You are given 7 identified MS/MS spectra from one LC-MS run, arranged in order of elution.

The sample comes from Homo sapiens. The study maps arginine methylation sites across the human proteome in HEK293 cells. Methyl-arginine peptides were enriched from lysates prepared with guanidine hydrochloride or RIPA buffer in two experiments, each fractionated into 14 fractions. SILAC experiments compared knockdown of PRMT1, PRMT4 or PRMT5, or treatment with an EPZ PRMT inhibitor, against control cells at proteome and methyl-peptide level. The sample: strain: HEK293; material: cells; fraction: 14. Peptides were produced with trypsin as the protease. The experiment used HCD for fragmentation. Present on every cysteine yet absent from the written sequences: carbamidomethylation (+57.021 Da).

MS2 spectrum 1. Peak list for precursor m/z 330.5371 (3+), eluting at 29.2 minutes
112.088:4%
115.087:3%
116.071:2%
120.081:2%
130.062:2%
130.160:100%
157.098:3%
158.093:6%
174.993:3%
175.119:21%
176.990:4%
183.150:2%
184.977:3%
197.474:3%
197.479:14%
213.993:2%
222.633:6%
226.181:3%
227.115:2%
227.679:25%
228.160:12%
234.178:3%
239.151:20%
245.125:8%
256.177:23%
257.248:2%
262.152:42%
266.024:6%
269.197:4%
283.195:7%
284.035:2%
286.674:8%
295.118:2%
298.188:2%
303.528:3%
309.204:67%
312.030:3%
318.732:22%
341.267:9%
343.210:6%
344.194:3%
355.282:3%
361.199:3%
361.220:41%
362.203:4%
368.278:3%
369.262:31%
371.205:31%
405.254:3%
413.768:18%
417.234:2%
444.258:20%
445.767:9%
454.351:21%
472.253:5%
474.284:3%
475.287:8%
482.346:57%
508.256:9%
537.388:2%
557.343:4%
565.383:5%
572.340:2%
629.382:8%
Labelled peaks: y_1+ +R = 175.119, y_2+ +S = 262.152, y_3+ +V = 361.220, y_4+ +M[+15.9949] = 508.256, y_7++ +RLL = 445.767, b_2+ +VR = 256.177, b_3+ +L = 369.262, b_4+ +L = 482.346, b_5+ +M[+15.9949] = 629.382, y_1-NH3+ = 158.093, y_2-NH3+ = 245.125, y_3-H2O+ = 343.210, y_3-NH3+ = 344.194, y_4-CH4SO+ = 444.258, y_5-CH4SO+ = 557.343, y_7-CH4SO++ = 413.768, b_2-NH3+ = 239.151, b_5-CH4SO+ = 565.383, a_3+ = 341.267, a_4+ = 454.351, p-CH4SO+++ = 309.204, immonium R-NH3 = 112.088
Proposed peptide: VRLLM[+15.9949]VSR (confident)
Share of listed intensity explained: 57%; Bond coverage: 7 of 7; Protein match: Exportin-1 (XPO1, O14980)

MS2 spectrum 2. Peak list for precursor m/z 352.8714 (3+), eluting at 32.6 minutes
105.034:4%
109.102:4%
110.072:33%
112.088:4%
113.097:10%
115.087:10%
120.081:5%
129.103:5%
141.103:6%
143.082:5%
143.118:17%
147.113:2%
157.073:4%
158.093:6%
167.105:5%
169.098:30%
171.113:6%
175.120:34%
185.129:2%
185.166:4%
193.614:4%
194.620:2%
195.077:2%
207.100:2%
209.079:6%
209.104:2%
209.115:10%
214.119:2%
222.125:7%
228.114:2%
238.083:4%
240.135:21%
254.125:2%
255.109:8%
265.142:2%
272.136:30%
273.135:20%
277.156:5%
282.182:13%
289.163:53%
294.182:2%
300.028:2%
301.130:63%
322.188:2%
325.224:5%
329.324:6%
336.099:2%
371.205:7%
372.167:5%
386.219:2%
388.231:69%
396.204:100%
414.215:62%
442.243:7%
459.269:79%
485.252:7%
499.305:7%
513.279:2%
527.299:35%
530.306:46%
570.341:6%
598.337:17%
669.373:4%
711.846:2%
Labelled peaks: y_1+ +R = 175.120, y_2+ +N = 289.163, y_3+ +V = 388.231, y_3++ = 194.620, y_4+ +A = 459.269, y_5+ +A = 530.306, b_2+ +HY = 301.130, b_3+ +L = 414.215, b_4+ +L = 527.299, b_5+ +A = 598.337, b_6+ +A = 669.373, y_1-NH3+ = 158.093, y_2-NH3+ = 272.136, y_3-NH3+ = 371.205, y_4-NH3+ = 442.243, y_5-NH3+ = 513.279, b_3-H2O+ = 396.204, a_2+ = 273.135, a_3+ = 386.219, a_4+ = 499.305, a_5+ = 570.341, int(AA-CO) = 115.087, int(AA) = 143.082, int(AV-CO) = 143.118, int(AV) = 171.113, int(LA) = 185.129, int(VN) = 214.119, int(YL) = 277.156, immonium H = 110.072, immonium R-NH3 = 112.088
Proposed peptide: HYLLAAVNR (confident)
Share of listed intensity explained: 79%; Bond coverage: 7 of 8; Protein match: Tetratricopeptide repeat protein 9C (TTC9C, Q8N5M4)

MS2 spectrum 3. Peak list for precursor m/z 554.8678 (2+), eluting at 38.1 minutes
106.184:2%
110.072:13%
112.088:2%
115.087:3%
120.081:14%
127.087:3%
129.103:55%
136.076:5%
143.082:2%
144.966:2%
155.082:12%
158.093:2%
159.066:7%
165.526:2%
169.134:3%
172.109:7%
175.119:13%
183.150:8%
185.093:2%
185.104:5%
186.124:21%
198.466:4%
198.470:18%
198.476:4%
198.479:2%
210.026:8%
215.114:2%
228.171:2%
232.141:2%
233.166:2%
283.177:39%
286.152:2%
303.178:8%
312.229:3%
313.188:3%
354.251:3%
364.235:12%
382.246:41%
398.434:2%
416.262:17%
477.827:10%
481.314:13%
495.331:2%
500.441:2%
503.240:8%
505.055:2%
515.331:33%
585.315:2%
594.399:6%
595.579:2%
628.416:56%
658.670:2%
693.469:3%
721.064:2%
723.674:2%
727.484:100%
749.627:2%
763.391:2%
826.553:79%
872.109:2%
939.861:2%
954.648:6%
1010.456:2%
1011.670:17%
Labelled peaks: y_1+ +R = 175.119, y_2+ +G = 232.141, y_3+ +A = 303.178, y_4+ +L = 416.262, y_5+ +V = 515.331, y_6+ +L = 628.416, y_7+ +V = 727.484, y_8+ +V = 826.553, y_9+ +K = 954.648, y_9++ = 477.827, y_10+ +G = 1011.670, b_2+ +PG = 155.082, b_3+ +K = 283.177, b_4+ +V = 382.246, b_5+ +V = 481.314, b_6+ +L = 594.399, b_7+ +V = 693.469, y_1-NH3+ = 158.093, y_2-NH3+ = 215.114, y_3-NH3+ = 286.152, b_4-H2O+ = 364.235, a_2+ = 127.087, a_4+ = 354.251, int(GK) = 186.124, int(KV) = 228.171, int(VVL) = 312.229, immonium R-NH3 = 112.088
Proposed peptide: PGKVVLVLAGR (confident)
Share of listed intensity explained: 71%; Bond coverage: 10 of 10; Protein match: Large ribosomal subunit protein eL27 (RPL27, P61353)

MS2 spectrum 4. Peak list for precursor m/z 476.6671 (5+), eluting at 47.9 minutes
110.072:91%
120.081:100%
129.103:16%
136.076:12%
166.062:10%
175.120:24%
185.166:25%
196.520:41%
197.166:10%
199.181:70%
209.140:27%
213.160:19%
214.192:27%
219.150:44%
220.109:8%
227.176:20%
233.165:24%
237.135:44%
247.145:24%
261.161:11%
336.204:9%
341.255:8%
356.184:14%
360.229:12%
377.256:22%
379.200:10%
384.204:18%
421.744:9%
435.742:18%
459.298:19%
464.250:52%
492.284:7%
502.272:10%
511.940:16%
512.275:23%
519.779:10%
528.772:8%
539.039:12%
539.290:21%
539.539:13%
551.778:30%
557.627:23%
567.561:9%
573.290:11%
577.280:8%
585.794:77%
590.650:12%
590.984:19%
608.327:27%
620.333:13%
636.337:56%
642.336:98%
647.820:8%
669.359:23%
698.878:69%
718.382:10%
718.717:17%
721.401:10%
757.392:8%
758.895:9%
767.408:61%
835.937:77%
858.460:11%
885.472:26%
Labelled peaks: y_1+ +R = 175.120, y_5+ = 608.327, y_7++ +YR = 464.250, y_8++ +E = 528.772, y_9++ +N = 585.794, y_10++ +I = 642.336, y_11++ +L = 698.878, y_12++ +H = 767.408, y_12+++ = 511.940, y_13++ +H = 835.937, y_13+++ = 557.627, y_14++ +V = 885.472, y_14+++ = 590.650, y_15+++ +H = 636.337, y_17+++ +FV = 718.382, b_2+ +LL = 227.176, b_8++ = 492.284, y_9-NH3++ = 577.280, y_12-NH3++ = 758.895, a_2+ = 199.181, int(VH-CO) = 209.140, int(FV-CO) = 219.150, int(LF-CO) = 233.165, int(VH) = 237.135, int(FV) = 247.145, int(LF) = 261.161, int(VHV) = 336.204, int(LFV) = 360.229, int(FVH) = 384.204, immonium H = 110.072, immonium F = 120.081, immonium Y = 136.076, y_12+++ M+1 = 512.275, y_14+++ M+1 = 590.984, y_17+++ M+1 = 718.717
Proposed peptide: LLFVHVHHLINEYRPHQAR (confident)
Share of listed intensity explained: 73%; Bond coverage: 12 of 18; Protein match: Mediator of RNA polymerase II transcription subunit 7 (MED7, O43513)

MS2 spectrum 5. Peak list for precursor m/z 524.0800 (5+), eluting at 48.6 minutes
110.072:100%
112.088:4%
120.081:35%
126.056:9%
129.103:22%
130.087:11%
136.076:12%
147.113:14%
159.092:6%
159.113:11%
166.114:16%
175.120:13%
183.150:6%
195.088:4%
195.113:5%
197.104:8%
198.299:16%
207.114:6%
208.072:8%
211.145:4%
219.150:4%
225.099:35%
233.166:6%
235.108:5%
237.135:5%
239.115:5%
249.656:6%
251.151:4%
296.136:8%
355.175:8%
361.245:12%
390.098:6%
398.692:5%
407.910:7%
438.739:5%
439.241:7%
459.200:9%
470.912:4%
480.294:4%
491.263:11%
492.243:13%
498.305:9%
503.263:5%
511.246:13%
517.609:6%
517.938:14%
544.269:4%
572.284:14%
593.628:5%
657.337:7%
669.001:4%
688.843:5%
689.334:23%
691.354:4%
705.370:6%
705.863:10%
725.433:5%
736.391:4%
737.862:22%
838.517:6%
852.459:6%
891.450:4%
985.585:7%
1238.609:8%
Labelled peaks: y_1+ +K = 147.113, y_3+ +TL = 361.245, y_4+ +H = 498.305, y_4++ = 249.656, y_6+ +NL = 725.433, y_7+ +L = 838.517, y_8+ +F = 985.585, y_10+++ +HV = 407.910, b_2+ +SH = 225.099, b_3+ +A = 296.136, b_4+ +Y = 459.200, b_5+ +I = 572.284, b_6++ +H = 355.175, b_7++ +S = 398.692, b_13+++ = 511.246, b_14+++ +V = 544.269, b_17+++ +FLN = 669.001, y_1-H2O+ = 129.103, y_1-NH3+ = 130.087, y_4-H2O+ = 480.294, y_14-NH3++ = 852.459, a_2+ = 197.104, int(AY-CO) = 207.114, int(AY) = 235.108, int(HV) = 237.135, int(HT) = 239.115, int(IH) = 251.151, immonium H = 110.072, immonium F = 120.081, immonium Y = 136.076
Proposed peptide: SHAYIHSVQFSHHVFLNLHTLK with an M+1 precursor (fairly confident)
Share of listed intensity explained: 58%; Bond coverage: 15 of 21; Protein match: Ubiquitin carboxyl-terminal hydrolase 39 (USP39, Q53GS9)

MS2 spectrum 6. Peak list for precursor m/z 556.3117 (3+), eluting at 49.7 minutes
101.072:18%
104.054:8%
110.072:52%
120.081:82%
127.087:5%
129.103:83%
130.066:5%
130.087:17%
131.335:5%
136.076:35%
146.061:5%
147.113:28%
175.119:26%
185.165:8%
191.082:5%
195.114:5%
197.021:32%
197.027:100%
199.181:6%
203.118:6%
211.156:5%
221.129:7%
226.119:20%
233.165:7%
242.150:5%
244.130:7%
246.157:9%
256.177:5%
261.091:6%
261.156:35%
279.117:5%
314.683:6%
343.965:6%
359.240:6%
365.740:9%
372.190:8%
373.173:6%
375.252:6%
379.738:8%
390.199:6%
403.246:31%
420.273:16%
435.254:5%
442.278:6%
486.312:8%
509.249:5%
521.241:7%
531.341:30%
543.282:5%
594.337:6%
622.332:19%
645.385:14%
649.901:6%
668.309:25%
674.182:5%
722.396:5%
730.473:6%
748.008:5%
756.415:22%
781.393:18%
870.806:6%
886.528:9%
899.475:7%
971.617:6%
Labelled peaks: y_1+ +K = 147.113, y_2+ +N = 261.156, y_3+ +E = 390.199, y_4+ +M = 521.241, y_5+ +F = 668.309, y_6+ +L = 781.393, b_2+ +RV = 256.177, b_3+ +F = 403.246, b_4+ +K = 531.341, b_5+ +N = 645.385, b_6++ +L = 379.738, b_7+ +Q = 886.528, y_1-H2O+ = 129.103, y_1-NH3+ = 130.087, y_2-NH3+ = 244.130, y_3-H2O+ = 372.190, y_3-NH3+ = 373.173, b_5-NH3++ = 314.683, b_7-NH3++ = 435.254, a_3+ = 375.252, immonium Q = 101.072, immonium M = 104.054, immonium F = 120.081
Proposed peptide: RVFKNLQLFMENK (confident)
Share of listed intensity explained: 47%; Bond coverage: 11 of 12; Protein match: DNA topoisomerase 1 (TOP1, P11387)

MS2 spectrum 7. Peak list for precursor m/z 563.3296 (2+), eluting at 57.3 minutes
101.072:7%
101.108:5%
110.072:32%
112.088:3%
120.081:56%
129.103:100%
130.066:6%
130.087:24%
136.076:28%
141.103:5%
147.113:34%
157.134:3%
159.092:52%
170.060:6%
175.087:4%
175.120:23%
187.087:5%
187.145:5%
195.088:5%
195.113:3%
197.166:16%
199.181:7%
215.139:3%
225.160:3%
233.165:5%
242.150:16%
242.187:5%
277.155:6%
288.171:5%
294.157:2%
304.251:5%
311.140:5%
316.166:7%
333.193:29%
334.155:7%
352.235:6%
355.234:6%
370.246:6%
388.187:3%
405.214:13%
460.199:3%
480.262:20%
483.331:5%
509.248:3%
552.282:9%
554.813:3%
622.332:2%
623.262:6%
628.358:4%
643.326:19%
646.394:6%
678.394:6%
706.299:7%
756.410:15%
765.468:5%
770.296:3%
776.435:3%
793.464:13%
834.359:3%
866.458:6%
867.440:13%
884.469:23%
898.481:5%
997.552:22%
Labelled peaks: y_1+ +K = 147.113, y_2+ +W = 333.193, y_3+ +F = 480.262, y_4+ +Y = 643.326, y_5+ +L = 756.410, y_6+ +Q = 884.469, y_7+ +L = 997.552, b_2+ +KL = 242.187, b_3+ +Q = 370.246, b_4+ +L = 483.331, b_5+ +Y = 646.394, b_6+ +F = 793.464, y_1-H2O+ = 129.103, y_1-NH3+ = 130.087, y_2-NH3+ = 316.166, y_6-NH3+ = 867.440, b_2-NH3+ = 225.160, b_3-H2O+ = 352.235, b_4-H2O++ = 233.165, b_6-NH3+ = 776.435, a_1+ = 101.108, a_6+ = 765.468, p-NH3++ = 554.813, int(LQ) = 242.150, int(LY) = 277.155, int(YF) = 311.140, int(FW) = 334.155, int(LQL) = 355.234, int(QLY) = 405.214, int(QLYF) = 552.282, immonium Q = 101.072, immonium F = 120.081, immonium Y = 136.076, immonium W = 159.092
Proposed peptide: KLQLYFWK (confident)
Share of listed intensity explained: 75%; Bond coverage: 7 of 7; Protein match: Vam6/Vps39-like protein (VPS39, Q96JC1)